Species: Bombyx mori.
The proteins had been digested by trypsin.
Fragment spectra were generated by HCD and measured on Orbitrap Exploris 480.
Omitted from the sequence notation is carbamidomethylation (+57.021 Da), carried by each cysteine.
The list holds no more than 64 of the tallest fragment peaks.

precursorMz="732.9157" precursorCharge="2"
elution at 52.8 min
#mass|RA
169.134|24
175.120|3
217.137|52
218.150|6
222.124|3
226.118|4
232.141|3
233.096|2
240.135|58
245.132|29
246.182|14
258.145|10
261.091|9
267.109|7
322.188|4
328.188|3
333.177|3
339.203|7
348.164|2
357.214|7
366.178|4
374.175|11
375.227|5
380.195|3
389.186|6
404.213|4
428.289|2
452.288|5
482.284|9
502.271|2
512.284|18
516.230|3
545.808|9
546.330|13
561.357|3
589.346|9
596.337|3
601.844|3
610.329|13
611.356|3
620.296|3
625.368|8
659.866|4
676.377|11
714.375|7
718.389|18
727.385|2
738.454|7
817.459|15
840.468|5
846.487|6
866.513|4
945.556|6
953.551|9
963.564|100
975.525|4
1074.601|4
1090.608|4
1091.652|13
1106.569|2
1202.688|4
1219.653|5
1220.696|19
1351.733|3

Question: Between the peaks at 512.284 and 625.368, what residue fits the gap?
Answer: Peak-to-peak difference 113.084; matches leucine or isoleucine (L/I), residue mass 113.084.

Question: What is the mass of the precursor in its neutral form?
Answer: (m/z − 1.00728) × 2 = 1463.817 Da.

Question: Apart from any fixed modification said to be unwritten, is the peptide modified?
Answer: Nope.

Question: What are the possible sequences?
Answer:
1. IMEKPQLLHEVK	0.99

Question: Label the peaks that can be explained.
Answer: [(217.14, "a2"), (226.12, "int. PQ"), (233.10, "int. ME-CO"), (240.14, "int. EK-H2O"), (245.13, "b2"), (246.18, "y2"), (258.15, "int. EK"), (261.09, "int. ME"), (267.11, "int. HE"), (339.20, "int. PQL"), (357.21, "y3-H2O"), (366.18, "int. HEV"), (374.18, "b3"), (375.23, "y3"), (380.20, "int. LHE"), (389.19, "int. MEK"), (452.29, "int. PQLL"), (482.28, "y8^2+"), (502.27, "b4"), (512.28, "y4"), (545.81, "b9^2+"), (546.33, "y9^2+"), (589.35, "int. PQLLH"), (601.84, "y10-H2O^2+"), (610.33, "b10^2+"), (625.37, "y5"), (659.87, "b11^2+"), (676.38, "y11^2+"), (718.39, "int. PQLLHE"), (727.39, "b6"), (738.45, "y6"), (840.47, "b7"), (866.51, "y7"), (945.56, "y8-H2O"), (953.55, "b8"), (963.56, "y8"), (1090.61, "b9"), (1091.65, "y9"), (1202.69, "y10-H2O"), (1219.65, "b10"), (1220.70, "y10"), (1351.73, "y11")]

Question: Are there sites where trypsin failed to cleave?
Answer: Missed sites: 0.

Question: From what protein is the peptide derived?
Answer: 6-pyruvoyl tetrahydrobiopterin synthase (692791, Q2F6C9), residues 116 to 127; the same sequence is also encoded elsewhere (other genes: 1).